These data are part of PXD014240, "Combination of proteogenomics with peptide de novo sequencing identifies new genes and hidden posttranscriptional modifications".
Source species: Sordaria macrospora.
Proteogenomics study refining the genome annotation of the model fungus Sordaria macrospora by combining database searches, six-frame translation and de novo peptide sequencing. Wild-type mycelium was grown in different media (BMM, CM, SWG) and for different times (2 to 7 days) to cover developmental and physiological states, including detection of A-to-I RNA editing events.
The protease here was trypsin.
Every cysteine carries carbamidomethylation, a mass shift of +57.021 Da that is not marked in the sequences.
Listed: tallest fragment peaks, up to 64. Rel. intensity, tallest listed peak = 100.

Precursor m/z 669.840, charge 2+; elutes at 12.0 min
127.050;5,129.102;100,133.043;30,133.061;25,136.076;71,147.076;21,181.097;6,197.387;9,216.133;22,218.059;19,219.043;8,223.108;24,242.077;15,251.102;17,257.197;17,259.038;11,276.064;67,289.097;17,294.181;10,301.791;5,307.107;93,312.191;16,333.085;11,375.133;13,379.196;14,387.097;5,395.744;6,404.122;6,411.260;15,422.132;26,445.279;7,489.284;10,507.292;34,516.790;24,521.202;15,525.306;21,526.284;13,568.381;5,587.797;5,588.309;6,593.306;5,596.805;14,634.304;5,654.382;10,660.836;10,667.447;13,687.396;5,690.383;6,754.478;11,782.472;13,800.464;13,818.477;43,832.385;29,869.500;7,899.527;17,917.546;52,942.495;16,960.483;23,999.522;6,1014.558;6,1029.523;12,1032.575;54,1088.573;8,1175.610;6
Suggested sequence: YSKKPTIVDCGA (confidence 99%)
PTMs: only the fixed ones; Chemical formula: C58H95N15O19S; Intensity explained: 73%; From protein: Peptidyl-prolyl cis-trans isomerase (SMACR_01404, A0A8S8ZUD7); Protein positions: 211-222; Observed mass: 1337.665 Da; Order not fixed by the main ion series: P5-I7, G11-A12
Assignments: C(cam) immonium at 133.043, Y immonium at 136.076, y2 at 147.076, internal-SK at 216.133, internal-CG at 218.059, a2 at 223.108, b2 at 251.102, internal-KK at 257.197, internal-DC at 276.064, y3-H2O at 289.097, internal-PTI-H2O at 294.181, y3 at 307.107, internal-PTI at 312.191, internal-DCG at 333.085, internal-VDC at 375.133, b3 at 379.196, y4-H2O at 404.122, internal-PTIV at 411.260, y4 at 422.132, b4-H2O at 489.284, b4 at 507.292, b9++ at 516.790, y5 at 521.202, internal-PTIVD at 526.284, b10-H2O++ at 587.797, y11++ at 588.309, b10++ at 596.805, p-H2O++ at 660.836, b7-H2O at 800.464, b7 at 818.477, y8 at 832.385, b8-H2O at 899.527, b8 at 917.546, y9 at 960.483, b9-H2O at 1014.558, b9 at 1032.575, y10 at 1088.573, y11 at 1175.610